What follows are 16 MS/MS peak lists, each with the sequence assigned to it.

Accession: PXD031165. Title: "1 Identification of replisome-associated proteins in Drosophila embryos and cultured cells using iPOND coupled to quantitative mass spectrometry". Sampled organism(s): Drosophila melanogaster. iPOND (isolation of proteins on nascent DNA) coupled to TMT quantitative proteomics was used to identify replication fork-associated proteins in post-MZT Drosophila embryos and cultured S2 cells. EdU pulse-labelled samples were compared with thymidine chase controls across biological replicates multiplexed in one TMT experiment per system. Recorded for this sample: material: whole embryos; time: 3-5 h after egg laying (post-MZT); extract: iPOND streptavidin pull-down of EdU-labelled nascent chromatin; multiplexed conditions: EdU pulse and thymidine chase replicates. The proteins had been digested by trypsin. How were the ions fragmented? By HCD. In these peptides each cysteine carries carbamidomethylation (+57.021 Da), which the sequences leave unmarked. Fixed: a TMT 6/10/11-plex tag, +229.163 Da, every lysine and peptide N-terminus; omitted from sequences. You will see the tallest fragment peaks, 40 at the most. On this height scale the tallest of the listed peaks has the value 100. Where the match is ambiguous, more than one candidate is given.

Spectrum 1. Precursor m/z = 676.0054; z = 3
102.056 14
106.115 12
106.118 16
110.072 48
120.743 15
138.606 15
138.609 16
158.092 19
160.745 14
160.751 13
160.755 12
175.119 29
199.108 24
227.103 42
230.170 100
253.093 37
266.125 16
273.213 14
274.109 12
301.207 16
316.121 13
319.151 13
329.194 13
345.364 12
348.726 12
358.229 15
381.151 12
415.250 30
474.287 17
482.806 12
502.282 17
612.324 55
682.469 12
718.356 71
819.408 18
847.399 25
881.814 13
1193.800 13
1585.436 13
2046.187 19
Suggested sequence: AGGSTDEPELIDHQATR
P(correct): 99%
Protein's organism: Drosophila melanogaster
Matched peaks:
102.056 14 imm(E)
106.115 12 none
106.118 16 none
110.072 48 imm(H)
120.743 15 none
138.606 15 none
138.609 16 none
158.092 19 y1-NH3
160.745 14 none
160.751 13 none
160.755 12 none
175.119 29 y1
199.108 24 none
227.103 42 none
230.170 100 tag ion
253.093 37 none
266.125 16 none
273.213 14 a1
274.109 12 none
301.207 16 b1
316.121 13 none
319.151 13 none
329.194 13 y3-H2O
345.364 12 none
348.726 12 none
358.229 15 b2
381.151 12 int. DHQ
415.250 30 b3
474.287 17 a4
482.806 12 none
502.282 17 b4
612.324 55 y5
682.469 12 none
718.356 71 b6
819.408 18 a7
847.399 25 b7
881.814 13 none
1193.800 13 none
1585.436 13 none
2046.187 19 none

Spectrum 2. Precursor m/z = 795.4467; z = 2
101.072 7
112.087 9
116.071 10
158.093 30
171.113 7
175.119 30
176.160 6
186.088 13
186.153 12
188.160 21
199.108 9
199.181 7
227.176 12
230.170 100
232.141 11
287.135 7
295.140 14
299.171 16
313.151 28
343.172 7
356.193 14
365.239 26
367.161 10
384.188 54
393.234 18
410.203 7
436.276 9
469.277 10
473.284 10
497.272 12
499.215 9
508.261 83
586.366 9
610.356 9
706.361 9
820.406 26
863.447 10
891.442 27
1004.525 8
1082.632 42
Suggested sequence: YDPTNAILLQGR
P(correct): 99%
Protein's organism: Drosophila melanogaster
Matched peaks:
101.072 7 imm(Q)
112.087 9 imm(R-NH3)
116.071 10 none
158.093 30 y1-NH3
171.113 7 int. PT-CO
175.119 30 y1
176.160 6 none
186.088 13 int. NA
186.153 12 none
188.160 21 none
199.108 9 int. PT
199.181 7 int. IL-CO
227.176 12 int. IL
230.170 100 tag ion
232.141 11 y2
287.135 7 int. TNA
295.140 14 int. PTN-H2O
299.171 16 int. NAI
313.151 28 int. PTN
343.172 7 y3-NH3
356.193 14 none
365.239 26 a1
367.161 10 none
384.188 54 int. PTNA
393.234 18 b1
410.203 7 none
436.276 9 none
469.277 10 none
473.284 10 y4
497.272 12 int. PTNAI
499.215 9 none
508.261 83 b2
586.366 9 y5
610.356 9 int. PTNAIL
706.361 9 b4
820.406 26 b5
863.447 10 a6
891.442 27 b6
1004.525 8 b7
1082.632 42 y10

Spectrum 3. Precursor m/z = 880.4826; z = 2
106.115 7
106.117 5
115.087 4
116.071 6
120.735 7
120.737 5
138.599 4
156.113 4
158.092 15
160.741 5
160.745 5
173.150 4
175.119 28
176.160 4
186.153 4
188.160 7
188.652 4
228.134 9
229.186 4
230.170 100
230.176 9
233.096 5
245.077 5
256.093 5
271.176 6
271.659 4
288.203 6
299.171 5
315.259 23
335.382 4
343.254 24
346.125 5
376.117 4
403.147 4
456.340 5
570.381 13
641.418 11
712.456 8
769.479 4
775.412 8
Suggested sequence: LLNAAGTDEMVQLR
P(correct): 99%
Matched peaks:
106.115 7 none
106.117 5 none
115.087 4 none
116.071 6 none
120.735 7 none
120.737 5 none
138.599 4 none
156.113 4 none
158.092 15 y1-NH3
160.741 5 none
160.745 5 none
173.150 4 none
175.119 28 y1
176.160 4 none
186.153 4 none
188.160 7 none
188.652 4 none
228.134 9 none
229.186 4 none
230.170 100 tag ion
230.176 9 none
233.096 5 none
245.077 5 none
256.093 5 none
271.176 6 y2-NH3
271.659 4 none
288.203 6 y2
299.171 5 int. LNA
315.259 23 a1
335.382 4 none
343.254 24 b1
346.125 5 int. TDE
376.117 4 int. DEM
403.147 4 int. GTDE
456.340 5 b2
570.381 13 b3
641.418 11 b4
712.456 8 b5
769.479 4 b6
775.412 8 y6

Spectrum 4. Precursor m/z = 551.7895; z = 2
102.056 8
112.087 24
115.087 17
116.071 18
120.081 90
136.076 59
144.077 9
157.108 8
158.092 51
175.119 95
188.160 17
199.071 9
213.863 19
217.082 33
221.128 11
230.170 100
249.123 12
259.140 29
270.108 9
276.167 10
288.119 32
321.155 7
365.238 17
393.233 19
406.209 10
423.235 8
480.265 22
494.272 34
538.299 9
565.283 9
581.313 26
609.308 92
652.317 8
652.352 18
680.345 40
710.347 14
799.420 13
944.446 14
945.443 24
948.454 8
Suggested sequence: YSEAFTR
P(correct): 99%
Matched peaks:
102.056 8 imm(E)
112.087 24 imm(R-NH3)
115.087 17 none
116.071 18 none
120.081 90 imm(F)
136.076 59 imm(Y)
144.077 9 none
157.108 8 y1-H2O
158.092 51 y1-NH3
175.119 95 y1
188.160 17 none
199.071 9 int. SE-H2O
213.863 19 none
217.082 33 int. SE
221.128 11 int. FT-CO
230.170 100 tag ion
249.123 12 int. FT
259.140 29 y2-NH3
270.108 9 int. SEA-H2O
276.167 10 y2
288.119 32 int. SEA
321.155 7 none
365.238 17 a1
393.233 19 b1
406.209 10 y3-NH3
423.235 8 y3
480.265 22 b2
494.272 34 y4
538.299 9 none
565.283 9 none
581.313 26 a3
609.308 92 b3
652.317 8 none
652.352 18 a4
680.345 40 b4
710.347 14 y6
799.420 13 none
944.446 14 none
945.443 24 none
948.454 8 none

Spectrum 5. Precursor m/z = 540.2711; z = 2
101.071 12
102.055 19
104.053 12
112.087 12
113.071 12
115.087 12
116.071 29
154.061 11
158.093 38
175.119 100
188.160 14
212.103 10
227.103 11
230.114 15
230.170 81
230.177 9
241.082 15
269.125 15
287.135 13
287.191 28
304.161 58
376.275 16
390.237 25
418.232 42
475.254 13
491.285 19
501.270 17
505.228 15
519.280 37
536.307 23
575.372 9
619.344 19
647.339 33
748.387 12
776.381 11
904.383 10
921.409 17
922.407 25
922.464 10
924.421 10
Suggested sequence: GMTQEER
P(correct): 99%
Protein's organism: Drosophila melanogaster
Matched peaks:
101.071 12 imm(Q)
102.055 19 imm(E)
104.053 12 imm(M)
112.087 12 imm(R-NH3)
113.071 12 none
115.087 12 none
116.071 29 none
154.061 11 none
158.093 38 y1-NH3
175.119 100 y1
188.160 14 none
212.103 10 int. TQ-H2O
227.103 11 none
230.114 15 int. TQ
230.170 81 tag ion
230.177 9 none
241.082 15 none
269.125 15 none
287.135 13 y2-NH3
287.191 28 b1
304.161 58 y2
376.275 16 none
390.237 25 a2
418.232 42 b2
475.254 13 none
491.285 19 a3
501.270 17 b3-H2O
505.228 15 none
519.280 37 b3
536.307 23 none
575.372 9 none
619.344 19 a4
647.339 33 b4
748.387 12 a5
776.381 11 b5
904.383 10 none
921.409 17 none
922.407 25 none
922.464 10 none
924.421 10 none

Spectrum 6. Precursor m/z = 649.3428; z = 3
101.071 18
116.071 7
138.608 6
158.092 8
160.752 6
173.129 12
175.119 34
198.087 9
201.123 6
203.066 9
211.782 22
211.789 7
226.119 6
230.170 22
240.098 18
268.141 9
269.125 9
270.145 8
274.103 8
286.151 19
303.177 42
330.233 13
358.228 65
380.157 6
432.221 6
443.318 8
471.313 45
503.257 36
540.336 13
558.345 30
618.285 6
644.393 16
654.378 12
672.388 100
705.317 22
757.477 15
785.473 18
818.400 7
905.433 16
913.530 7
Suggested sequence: QISNLQQSISDAEQR
P(correct): 99%
Protein's organism: Homo sapiens
Matched peaks:
101.071 18 imm(Q)
116.071 7 none
138.608 6 none
158.092 8 y1-NH3
160.752 6 none
173.129 12 int. IS-CO
175.119 34 y1
198.087 9 none
201.123 6 int. IS
203.066 9 int. SD
211.782 22 none
211.789 7 none
226.119 6 none
230.170 22 tag ion
240.098 18 none
268.141 9 none
269.125 9 none
270.145 8 none
274.103 8 int. SDA
286.151 19 y2-NH3
303.177 42 y2
330.233 13 a1
358.228 65 b1
380.157 6 none
432.221 6 y3
443.318 8 a2
471.313 45 b2
503.257 36 y4
540.336 13 b3-H2O
558.345 30 b3
618.285 6 y5
644.393 16 a4
654.378 12 b4-H2O
672.388 100 b4
705.317 22 y6
757.477 15 a5
785.473 18 b5
818.400 7 y7
905.433 16 y8
913.530 7 b6

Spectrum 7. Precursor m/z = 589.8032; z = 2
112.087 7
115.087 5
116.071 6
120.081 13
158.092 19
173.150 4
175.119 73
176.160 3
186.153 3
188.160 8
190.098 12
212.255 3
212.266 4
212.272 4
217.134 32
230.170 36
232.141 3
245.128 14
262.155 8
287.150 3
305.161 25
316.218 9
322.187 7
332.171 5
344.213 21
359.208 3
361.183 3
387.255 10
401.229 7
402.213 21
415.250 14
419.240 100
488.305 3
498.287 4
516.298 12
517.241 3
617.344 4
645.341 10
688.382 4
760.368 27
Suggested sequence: NATEDPFR
P(correct): 99%
Protein's organism: Drosophila melanogaster
Matched peaks:
112.087 7 imm(R-NH3)
115.087 5 none
116.071 6 none
120.081 13 imm(F)
158.092 19 y1-NH3
173.150 4 none
175.119 73 y1
176.160 3 none
186.153 3 none
188.160 8 none
190.098 12 none
212.255 3 none
212.266 4 none
212.272 4 none
217.134 32 int. PF-CO
230.170 36 tag ion
232.141 3 none
245.128 14 int. PF
262.155 8 none
287.150 3 none
305.161 25 y2-NH3
316.218 9 a1
322.187 7 y2
332.171 5 none
344.213 21 b1
359.208 3 none
361.183 3 none
387.255 10 a2
401.229 7 y3-H2O
402.213 21 y3-NH3
415.250 14 b2
419.240 100 y3
488.305 3 a3
498.287 4 b3-H2O
516.298 12 b3
517.241 3 y4-NH3
617.344 4 a4
645.341 10 b4
688.382 4 none
760.368 27 b5

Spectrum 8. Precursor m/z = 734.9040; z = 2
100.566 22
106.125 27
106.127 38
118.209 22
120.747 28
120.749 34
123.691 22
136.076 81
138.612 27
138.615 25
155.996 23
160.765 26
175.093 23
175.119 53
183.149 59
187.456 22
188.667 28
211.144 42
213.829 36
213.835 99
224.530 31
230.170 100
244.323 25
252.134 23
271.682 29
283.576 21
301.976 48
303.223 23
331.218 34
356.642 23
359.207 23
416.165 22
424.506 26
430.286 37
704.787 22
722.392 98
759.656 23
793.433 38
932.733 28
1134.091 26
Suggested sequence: TVYEAPLYQR
P(correct): 98%
Matched peaks:
100.566 22 none
106.125 27 none
106.127 38 none
118.209 22 none
120.747 28 none
120.749 34 none
123.691 22 none
136.076 81 imm(Y)
138.612 27 none
138.615 25 none
155.996 23 none
160.765 26 none
175.093 23 none
175.119 53 y1
183.149 59 none
187.456 22 none
188.667 28 none
211.144 42 none
213.829 36 none
213.835 99 none
224.530 31 none
230.170 100 tag ion
244.323 25 none
252.134 23 none
271.682 29 none
283.576 21 none
301.976 48 none
303.223 23 a1
331.218 34 b1
356.642 23 none
359.207 23 none
416.165 22 none
424.506 26 none
430.286 37 b2
704.787 22 none
722.392 98 b4
759.656 23 none
793.433 38 b5
932.733 28 none
1134.091 26 none

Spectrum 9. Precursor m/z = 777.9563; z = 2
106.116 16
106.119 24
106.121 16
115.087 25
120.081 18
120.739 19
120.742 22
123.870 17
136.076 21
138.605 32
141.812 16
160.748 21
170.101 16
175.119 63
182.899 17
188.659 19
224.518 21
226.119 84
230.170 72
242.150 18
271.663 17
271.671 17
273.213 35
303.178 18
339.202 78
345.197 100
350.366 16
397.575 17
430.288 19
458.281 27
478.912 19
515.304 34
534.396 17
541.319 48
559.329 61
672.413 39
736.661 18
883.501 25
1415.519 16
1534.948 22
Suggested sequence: DLTIPQLIEQR
P(correct): 99%
Protein's organism: Drosophila melanogaster
Matched peaks:
106.116 16 none
106.119 24 none
106.121 16 none
115.087 25 none
120.081 18 none
120.739 19 none
120.742 22 none
123.870 17 none
136.076 21 none
138.605 32 none
141.812 16 none
160.748 21 none
170.101 16 none
175.119 63 y1
182.899 17 none
188.659 19 none
224.518 21 none
226.119 84 none
230.170 72 tag ion
242.150 18 none
271.663 17 none
271.671 17 none
273.213 35 none
303.178 18 y2
339.202 78 int. IPQ
345.197 100 b1
350.366 16 none
397.575 17 none
430.288 19 a2
458.281 27 b2
478.912 19 none
515.304 34 none
534.396 17 none
541.319 48 b3-H2O
559.329 61 b3
672.413 39 b4
736.661 18 none
883.501 25 y7
1415.519 16 none
1534.948 22 none

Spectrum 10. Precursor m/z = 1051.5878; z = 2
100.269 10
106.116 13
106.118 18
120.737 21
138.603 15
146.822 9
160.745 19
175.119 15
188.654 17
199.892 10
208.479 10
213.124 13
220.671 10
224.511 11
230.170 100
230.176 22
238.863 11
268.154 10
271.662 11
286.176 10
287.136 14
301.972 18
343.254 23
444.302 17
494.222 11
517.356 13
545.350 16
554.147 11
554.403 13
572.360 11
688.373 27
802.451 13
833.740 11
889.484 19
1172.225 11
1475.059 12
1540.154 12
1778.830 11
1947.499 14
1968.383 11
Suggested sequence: LTTAADSVVVLDNTALNR
P(correct): 90%
Protein's organism: Drosophila melanogaster
Matched peaks:
100.269 10 none
106.116 13 none
106.118 18 none
120.737 21 none
138.603 15 none
146.822 9 none
160.745 19 none
175.119 15 y1
188.654 17 none
199.892 10 none
208.479 10 none
213.124 13 none
220.671 10 none
224.511 11 none
230.170 100 tag ion
230.176 22 none
238.863 11 none
268.154 10 none
271.662 11 none
286.176 10 int. SVV
287.136 14 int. NTA
301.972 18 none
343.254 23 b1
444.302 17 b2
494.222 11 none
517.356 13 a3
545.350 16 b3
554.147 11 none
554.403 13 none
572.360 11 none
688.373 27 y6
802.451 13 b6
833.740 11 none
889.484 19 b7
1172.225 11 none
1475.059 12 none
1540.154 12 none
1778.830 11 none
1947.499 14 none
1968.383 11 none

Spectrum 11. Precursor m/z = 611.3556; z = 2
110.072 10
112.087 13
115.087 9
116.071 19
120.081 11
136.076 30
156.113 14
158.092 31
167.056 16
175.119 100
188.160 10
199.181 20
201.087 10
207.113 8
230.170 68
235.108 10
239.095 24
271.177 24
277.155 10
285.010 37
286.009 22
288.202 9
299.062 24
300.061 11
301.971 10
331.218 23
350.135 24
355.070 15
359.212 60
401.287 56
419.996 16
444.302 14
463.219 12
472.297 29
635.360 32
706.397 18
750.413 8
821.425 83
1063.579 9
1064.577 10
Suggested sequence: EIYADLLR
P(correct): 99%
Protein's organism: Drosophila melanogaster
Matched peaks:
110.072 10 none
112.087 13 imm(R-NH3)
115.087 9 none
116.071 19 none
120.081 11 none
136.076 30 imm(Y)
156.113 14 none
158.092 31 y1-NH3
167.056 16 none
175.119 100 y1
188.160 10 none
199.181 20 none
201.087 10 none
207.113 8 int. YA-CO
230.170 68 tag ion
235.108 10 int. YA
239.095 24 none
271.177 24 y2-NH3
277.155 10 int. IY
285.010 37 none
286.009 22 none
288.202 9 y2
299.062 24 none
300.061 11 none
301.971 10 none
331.218 23 a1
350.135 24 int. YAD
355.070 15 none
359.212 60 b1
401.287 56 y3
419.996 16 none
444.302 14 a2
463.219 12 int. IYAD
472.297 29 b2
635.360 32 b3
706.397 18 b4
750.413 8 y6
821.425 83 b5
1063.579 9 none
1064.577 10 none

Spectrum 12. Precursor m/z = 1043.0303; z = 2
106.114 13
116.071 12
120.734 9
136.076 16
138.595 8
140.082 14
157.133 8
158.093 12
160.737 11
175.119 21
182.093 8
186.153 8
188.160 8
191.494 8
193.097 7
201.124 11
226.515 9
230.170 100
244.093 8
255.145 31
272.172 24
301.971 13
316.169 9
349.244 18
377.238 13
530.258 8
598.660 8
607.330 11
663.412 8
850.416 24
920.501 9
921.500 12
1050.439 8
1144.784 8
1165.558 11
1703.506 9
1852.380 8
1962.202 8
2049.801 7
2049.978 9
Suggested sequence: FTEQDVTDLMALGYPR
P(correct): 90%
Protein's organism: Drosophila melanogaster
Matched peaks:
106.114 13 none
116.071 12 none
120.734 9 none
136.076 16 imm(Y)
138.595 8 none
140.082 14 none
157.133 8 none
158.093 12 y1-NH3
160.737 11 none
175.119 21 y1
182.093 8 none
186.153 8 none
188.160 8 none
191.494 8 none
193.097 7 none
201.124 11 none
226.515 9 none
230.170 100 tag ion
244.093 8 none
255.145 31 y2-NH3
272.172 24 y2
301.971 13 none
316.169 9 int. LMA
349.244 18 a1
377.238 13 b1
530.258 8 none
598.660 8 none
607.330 11 b3
663.412 8 none
850.416 24 b5
920.501 9 y8
921.500 12 none
1050.439 8 none
1144.784 8 none
1165.558 11 b8
1703.506 9 none
1852.380 8 none
1962.202 8 none
2049.801 7 none
2049.978 9 none

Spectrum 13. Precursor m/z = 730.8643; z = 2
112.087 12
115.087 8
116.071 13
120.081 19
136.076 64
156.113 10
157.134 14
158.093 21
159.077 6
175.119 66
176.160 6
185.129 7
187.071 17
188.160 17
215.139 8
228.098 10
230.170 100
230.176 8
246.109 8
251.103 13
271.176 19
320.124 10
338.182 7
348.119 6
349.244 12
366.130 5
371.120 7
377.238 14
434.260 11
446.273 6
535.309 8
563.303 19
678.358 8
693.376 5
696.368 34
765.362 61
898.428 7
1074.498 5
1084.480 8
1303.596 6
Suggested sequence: FGESDYSSALR
P(correct): 99%
Protein's organism: Drosophila melanogaster
Matched peaks:
112.087 12 imm(R-NH3)
115.087 8 none
116.071 13 none
120.081 19 imm(F)
136.076 64 imm(Y)
156.113 10 none
157.134 14 int. AL-CO
158.093 21 y1-NH3
159.077 6 int. SA
175.119 66 y1
176.160 6 none
185.129 7 int. AL
187.071 17 int. GE
188.160 17 none
215.139 8 none
228.098 10 int. SSA-H2O
230.170 100 tag ion
230.176 8 none
246.109 8 int. SSA
251.103 13 int. YS
271.176 19 y2-NH3
320.124 10 none
338.182 7 none
348.119 6 int. SDY-H2O
349.244 12 a1
366.130 5 int. SDY
371.120 7 none
377.238 14 b1
434.260 11 b2
446.273 6 y4
535.309 8 a3
563.303 19 b3
678.358 8 y6-H2O
693.376 5 none
696.368 34 y6
765.362 61 b5
898.428 7 y8
1074.498 5 none
1084.480 8 none
1303.596 6 none

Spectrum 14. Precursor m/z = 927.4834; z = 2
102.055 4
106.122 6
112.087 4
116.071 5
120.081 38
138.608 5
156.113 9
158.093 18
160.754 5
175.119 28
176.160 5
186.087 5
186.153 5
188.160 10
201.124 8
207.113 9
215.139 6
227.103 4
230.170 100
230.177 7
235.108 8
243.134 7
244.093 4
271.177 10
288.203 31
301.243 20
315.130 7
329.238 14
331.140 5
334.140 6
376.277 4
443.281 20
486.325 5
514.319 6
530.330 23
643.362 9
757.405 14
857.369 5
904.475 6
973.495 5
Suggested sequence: VNAENFSFADLELR
P(correct): 99%
Protein's organism: Drosophila melanogaster
Matched peaks:
102.055 4 imm(E)
106.122 6 none
112.087 4 imm(R-NH3)
116.071 5 none
120.081 38 imm(F)
138.608 5 none
156.113 9 none
158.093 18 y1-NH3
160.754 5 none
175.119 28 y1
176.160 5 none
186.087 5 int. NA
186.153 5 none
188.160 10 none
201.124 8 none
207.113 9 int. FS-CO
215.139 6 int. LE-CO
227.103 4 none
230.170 100 tag ion
230.177 7 none
235.108 8 int. FS
243.134 7 int. LE
244.093 4 int. EN
271.177 10 y2-NH3
288.203 31 y2
301.243 20 a1
315.130 7 int. NAE
329.238 14 b1
331.140 5 none
334.140 6 int. FAD
376.277 4 none
443.281 20 b2
486.325 5 a3
514.319 6 b3
530.330 23 y4
643.362 9 b4
757.405 14 b5
857.369 5 none
904.475 6 b6
973.495 5 b7-H2O

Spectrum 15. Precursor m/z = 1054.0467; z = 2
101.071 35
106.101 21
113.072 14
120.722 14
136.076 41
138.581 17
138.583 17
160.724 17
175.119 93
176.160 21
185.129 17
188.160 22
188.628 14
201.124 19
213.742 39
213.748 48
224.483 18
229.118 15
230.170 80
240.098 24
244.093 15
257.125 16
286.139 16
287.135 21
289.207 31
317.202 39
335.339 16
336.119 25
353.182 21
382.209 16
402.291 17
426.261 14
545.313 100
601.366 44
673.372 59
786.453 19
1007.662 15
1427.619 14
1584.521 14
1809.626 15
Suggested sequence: SLDQIQQEYGDLAIER
P(correct): 90%
Protein's organism: Drosophila melanogaster
Matched peaks:
101.071 35 imm(Q)
106.101 21 none
113.072 14 none
120.722 14 none
136.076 41 imm(Y)
138.581 17 none
138.583 17 none
160.724 17 none
175.119 93 y1
176.160 21 none
185.129 17 int. LA
188.160 22 none
188.628 14 none
201.124 19 int. LD-CO
213.742 39 none
213.748 48 none
224.483 18 none
229.118 15 int. LD
230.170 80 tag ion
240.098 24 none
244.093 15 int. DQ
257.125 16 int. QQ
286.139 16 int. GDL
287.135 21 y2-NH3
289.207 31 a1
317.202 39 b1
335.339 16 none
336.119 25 int. YGD
353.182 21 none
382.209 16 none
402.291 17 a2
426.261 14 none
545.313 100 b3
601.366 44 y5
673.372 59 b4
786.453 19 b5
1007.662 15 none
1427.619 14 none
1584.521 14 none
1809.626 15 none

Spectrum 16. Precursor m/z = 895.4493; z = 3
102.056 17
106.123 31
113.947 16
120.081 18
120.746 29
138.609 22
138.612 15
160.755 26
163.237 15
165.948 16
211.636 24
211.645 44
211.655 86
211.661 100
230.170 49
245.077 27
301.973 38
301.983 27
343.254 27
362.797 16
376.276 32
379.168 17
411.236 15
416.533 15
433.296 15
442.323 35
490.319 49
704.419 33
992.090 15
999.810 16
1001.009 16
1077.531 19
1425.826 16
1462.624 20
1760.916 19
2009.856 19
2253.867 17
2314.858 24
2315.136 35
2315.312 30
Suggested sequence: LVFDEEDEQM(ox)VSGEDLLGGK
P(correct): 90%
Protein's organism: Drosophila melanogaster
Matched peaks:
102.056 17 imm(E)
106.123 31 none
113.947 16 none
120.081 18 imm(F)
120.746 29 none
138.609 22 none
138.612 15 none
160.755 26 none
163.237 15 none
165.948 16 none
211.636 24 none
211.645 44 none
211.655 86 none
211.661 100 none
230.170 49 tag ion
245.077 27 none
301.973 38 none
301.983 27 none
343.254 27 b1
362.797 16 none
376.276 32 y1
379.168 17 none
411.236 15 none
416.533 15 none
433.296 15 y2
442.323 35 b2
490.319 49 y3
704.419 33 b4
992.090 15 none
999.810 16 none
1001.009 16 none
1077.531 19 b7
1425.826 16 none
1462.624 20 none
1760.916 19 none
2009.856 19 none
2253.867 17 none
2314.858 24 none
2315.136 35 none
2315.312 30 none